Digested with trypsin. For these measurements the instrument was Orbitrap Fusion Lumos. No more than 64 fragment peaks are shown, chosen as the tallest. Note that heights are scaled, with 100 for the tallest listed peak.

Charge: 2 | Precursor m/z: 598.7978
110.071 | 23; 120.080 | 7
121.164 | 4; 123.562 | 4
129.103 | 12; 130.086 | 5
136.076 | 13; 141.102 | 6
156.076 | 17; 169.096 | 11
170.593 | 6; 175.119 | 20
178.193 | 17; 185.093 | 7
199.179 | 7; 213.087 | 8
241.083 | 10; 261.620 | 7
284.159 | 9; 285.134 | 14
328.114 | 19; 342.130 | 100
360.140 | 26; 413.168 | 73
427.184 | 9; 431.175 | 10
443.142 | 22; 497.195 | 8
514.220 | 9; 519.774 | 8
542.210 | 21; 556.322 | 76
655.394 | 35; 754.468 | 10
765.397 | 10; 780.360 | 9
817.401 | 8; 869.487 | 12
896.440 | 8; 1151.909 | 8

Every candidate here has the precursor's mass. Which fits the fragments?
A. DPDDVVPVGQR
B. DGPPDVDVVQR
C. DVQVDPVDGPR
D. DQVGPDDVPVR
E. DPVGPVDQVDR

A fits best. Matched ions (b and y): 9 for A, 1 for B, 1 for C, 1 for D and 2 for E.

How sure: high, 99%
Ion assignments: 175.119 is y1 | 556.322 is y5 | 655.394 is y6 | 754.468 is y7 | 869.487 is y8 | 213.087 is b2 | 328.114 is b3 | 443.142 is b4 | 542.210 is b5 | 185.093 is a2 | 427.184 is int(PDDV)